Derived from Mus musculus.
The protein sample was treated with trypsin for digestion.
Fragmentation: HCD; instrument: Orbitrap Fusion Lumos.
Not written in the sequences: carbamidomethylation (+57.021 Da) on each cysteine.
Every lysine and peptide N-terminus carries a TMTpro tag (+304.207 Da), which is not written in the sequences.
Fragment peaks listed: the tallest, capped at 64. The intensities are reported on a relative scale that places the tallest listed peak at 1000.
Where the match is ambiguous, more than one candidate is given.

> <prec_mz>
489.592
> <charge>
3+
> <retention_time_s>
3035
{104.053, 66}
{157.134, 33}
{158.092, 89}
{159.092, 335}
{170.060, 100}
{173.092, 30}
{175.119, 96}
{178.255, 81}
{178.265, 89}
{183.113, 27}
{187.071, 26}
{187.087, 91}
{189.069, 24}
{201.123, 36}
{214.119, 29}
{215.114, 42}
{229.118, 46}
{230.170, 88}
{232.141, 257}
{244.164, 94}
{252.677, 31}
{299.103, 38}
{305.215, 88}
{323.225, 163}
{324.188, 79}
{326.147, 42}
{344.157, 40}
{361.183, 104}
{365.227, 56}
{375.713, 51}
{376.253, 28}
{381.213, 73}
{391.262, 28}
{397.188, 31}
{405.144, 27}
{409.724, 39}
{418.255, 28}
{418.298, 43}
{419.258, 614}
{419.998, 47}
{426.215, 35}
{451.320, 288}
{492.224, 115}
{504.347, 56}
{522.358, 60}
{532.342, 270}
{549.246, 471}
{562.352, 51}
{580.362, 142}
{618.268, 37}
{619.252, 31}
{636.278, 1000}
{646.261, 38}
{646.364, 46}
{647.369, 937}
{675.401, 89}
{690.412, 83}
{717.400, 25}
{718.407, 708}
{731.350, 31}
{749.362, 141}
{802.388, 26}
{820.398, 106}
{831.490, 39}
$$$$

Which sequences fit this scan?
  NIDALSGMEGR (near certain, 99%)

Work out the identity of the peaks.
175.119 -> y1, 232.141 -> y2, 361.183 -> y3, 492.224 -> y4, 549.246 -> y5, 636.278 -> y6, 749.362 -> y7, 820.398 -> y8, 419.258 -> b1, 532.342 -> b2, 647.369 -> b3, 718.407 -> b4, 831.490 -> b5, 158.092 -> y1-NH3, 215.114 -> y2-NH3, 344.157 -> y3-NH3, 618.268 -> y6-H2O, 619.252 -> y6-NH3, 731.350 -> y7-H2O, 802.388 -> y8-H2O, 391.262 -> a1, 504.347 -> a2, 690.412 -> a4, 183.113 -> internal LS-H2O, 187.071 -> internal DA, 189.069 -> internal GM, 201.123 -> internal LS, 229.118 -> internal ID, 405.144 -> internal SGME, 104.053 -> immonium M, 305.215 -> cleaved tag

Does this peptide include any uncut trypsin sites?
No.

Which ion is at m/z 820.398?
The ion observed at m/z 820.398 is y8. It represents the last 8 residues (ALSGMEGR), charge 1+.

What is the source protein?
Troponin I, cardiac muscle (Tnni3, P48787), residues 195 to 205.